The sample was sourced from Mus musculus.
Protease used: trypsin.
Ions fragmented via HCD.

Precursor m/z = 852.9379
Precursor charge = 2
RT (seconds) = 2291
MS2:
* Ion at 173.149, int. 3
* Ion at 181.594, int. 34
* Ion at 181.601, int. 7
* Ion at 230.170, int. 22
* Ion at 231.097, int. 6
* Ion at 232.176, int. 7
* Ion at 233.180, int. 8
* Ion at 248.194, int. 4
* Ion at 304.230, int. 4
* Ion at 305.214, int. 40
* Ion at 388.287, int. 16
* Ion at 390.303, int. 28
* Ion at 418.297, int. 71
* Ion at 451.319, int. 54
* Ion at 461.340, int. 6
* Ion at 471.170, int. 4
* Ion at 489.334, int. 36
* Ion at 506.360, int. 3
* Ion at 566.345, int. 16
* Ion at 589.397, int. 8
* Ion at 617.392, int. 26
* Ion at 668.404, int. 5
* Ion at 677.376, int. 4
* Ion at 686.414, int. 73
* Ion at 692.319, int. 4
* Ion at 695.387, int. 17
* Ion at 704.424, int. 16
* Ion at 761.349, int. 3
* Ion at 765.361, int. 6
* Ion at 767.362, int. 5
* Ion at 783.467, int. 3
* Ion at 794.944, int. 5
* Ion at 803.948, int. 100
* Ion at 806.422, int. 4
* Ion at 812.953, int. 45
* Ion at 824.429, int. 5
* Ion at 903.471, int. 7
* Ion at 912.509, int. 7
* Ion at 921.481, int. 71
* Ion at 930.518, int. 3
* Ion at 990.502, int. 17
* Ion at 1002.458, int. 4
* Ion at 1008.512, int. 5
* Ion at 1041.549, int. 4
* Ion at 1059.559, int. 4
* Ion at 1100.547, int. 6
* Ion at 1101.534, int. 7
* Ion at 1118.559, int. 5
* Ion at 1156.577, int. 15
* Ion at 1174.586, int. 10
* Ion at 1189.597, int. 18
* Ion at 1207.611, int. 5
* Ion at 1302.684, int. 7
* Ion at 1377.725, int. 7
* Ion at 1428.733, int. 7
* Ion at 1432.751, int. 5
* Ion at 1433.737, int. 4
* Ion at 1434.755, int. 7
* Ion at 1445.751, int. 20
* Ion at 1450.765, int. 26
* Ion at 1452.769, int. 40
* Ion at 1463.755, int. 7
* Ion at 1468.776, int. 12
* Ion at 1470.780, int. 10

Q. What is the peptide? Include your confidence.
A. (+304.21)-LAQS(+79.97)PEEDK(+304.21)
Probability: 99%

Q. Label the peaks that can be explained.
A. y1 = 451.319; y2 = 566.345; y3 = 695.387; y4 = 824.429; y5 = 921.481; b1 = 418.297; b2 = 489.334; b3 = 617.392; y3-H2O = 677.376; y4-H2O = 806.422; y5-H2O = 903.471; y6-H3PO4 = 990.502; y7-H3PO4 = 1118.559; y8-H3PO4 = 1189.597; b4-H3PO4 = 686.414; b4-NH3 = 767.362; b5-H3PO4 = 783.467; b6-H3PO4 = 912.509; b7-H3PO4 = 1041.549; b8-H3PO4 = 1156.577; a1 = 390.303; a2 = 461.340; a3 = 589.397; p-H3PO4++ = 803.948; int(PEED) = 471.170; tag ion = 305.214

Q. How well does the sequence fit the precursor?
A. Theoretical m/z 852.9387; mass error -0.9 ppm.

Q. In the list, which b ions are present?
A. b1, b2 and b3.

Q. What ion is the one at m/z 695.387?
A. You are looking at y3 at m/z 695.387, which corresponds to the last 3 residues (EDK), charge 1+.